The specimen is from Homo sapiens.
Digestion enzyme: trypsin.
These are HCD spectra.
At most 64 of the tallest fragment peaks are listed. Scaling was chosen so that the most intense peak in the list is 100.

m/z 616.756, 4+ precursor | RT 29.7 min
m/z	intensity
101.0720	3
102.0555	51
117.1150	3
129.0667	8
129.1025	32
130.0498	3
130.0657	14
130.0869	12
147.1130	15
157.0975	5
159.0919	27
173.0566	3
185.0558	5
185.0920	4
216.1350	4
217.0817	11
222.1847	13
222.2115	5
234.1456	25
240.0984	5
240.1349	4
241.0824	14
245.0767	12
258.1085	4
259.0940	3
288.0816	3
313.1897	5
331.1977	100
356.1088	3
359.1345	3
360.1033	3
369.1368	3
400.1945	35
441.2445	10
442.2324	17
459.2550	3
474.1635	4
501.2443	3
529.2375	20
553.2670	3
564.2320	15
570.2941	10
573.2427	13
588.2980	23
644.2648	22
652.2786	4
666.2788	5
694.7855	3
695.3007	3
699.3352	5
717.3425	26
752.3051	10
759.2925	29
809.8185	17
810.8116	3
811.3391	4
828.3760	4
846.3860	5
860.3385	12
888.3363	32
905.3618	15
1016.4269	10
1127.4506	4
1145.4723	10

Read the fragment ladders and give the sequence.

Precursor m/z 616.756 at 4+ works out to 2462.995 Da neutral mass.

Reading from the C-terminal end, the y series starts at water plus a proton (19.018):
y1 147.1130: +128.0952 = K
y2 234.1456: +87.0326 = S
y3 331.1977: +97.0521 = P
y4 459.2550: +128.0573 = Q
y5 588.2980: +129.0430 = E
y6 717.3425: +129.0445 = E
y7 846.3860: +129.0435 = E
MH+ minus the last y ion: 1617.62 = an unread stretch

b series, read from the N-terminus, starting from a proton (1.007):
b? 400.1945: +399.1872 = an unread stretch
b? 529.2375: +129.0430 = E
b? 644.2648: +115.0273 = D
b? 759.2925: +115.0277 = D
b? 888.3363: +129.0438 = E
b? 1016.4269: +128.0906 = K
b? 1145.4723: +129.0454 = E

Between the cleavages of b 1145.4723 and y 846.3860, by the precursor mass: 473.15 = an unread stretch

Putting the steps together: (399.1872 Da)EDDEKE(473.15 Da)EEEQPSK. This is not a full sequence.

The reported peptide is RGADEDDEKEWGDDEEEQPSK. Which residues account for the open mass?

The gap of 399.1872 is RGAD, calculated 399.187.
The gap of 473.15 is WGDD, calculated 473.155.
The whole peptide comes to 2462.995 Da, against 2462.995 measured.

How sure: 99%
Annotation: 147.1130 = y1 +K, 234.1456 = y2 +S, 331.1977 = y3 +P, 459.2550 = y4 +Q, 588.2980 = y5 +E, 717.3425 = y6 +E, 846.3860 = y7 +E, 400.1945 = b4, 529.2375 = b5 +E, 644.2648 = b6 +D, 759.2925 = b7 +D, 888.3363 = b8 +E, 1016.4269 = b9 +K, 1145.4723 = b10 +E, 573.2427 = b10^2, 666.2788 = b11^2 +W, 694.7855 = b12^2 +G, 752.3051 = b13^2 +D, 809.8185 = b14^2 +D, 129.1025 = y1-H2O, 130.0869 = y1-NH3, 216.1350 = y2-H2O, 313.1897 = y3-H2O, 157.0975 = y3-H2O^2, 441.2445 = y4-H2O, 442.2324 = y4-NH3, 570.2941 = y5-H2O, 699.3352 = y6-H2O, 828.3760 = y7-H2O, 564.2320 = b10-H2O^2, 501.2443 = a5, 860.3385 = a8, 129.0667 = internal GA, 173.0566 = internal GD, 185.0920 = internal PS, 217.0817 = internal DE-CO, 240.0984 = internal EQ-H2O, 241.0824 = internal EE-H2O, 245.0767 = internal DE, 258.1085 = internal EQ, 259.0940 = internal EE, 288.0816 = internal GDD, 359.1345 = internal WGD, 360.1033 = internal DED, 474.1635 = internal WGDD, 101.0720 = Imm-Q, 102.0555 = Imm-E, 159.0919 = Imm-W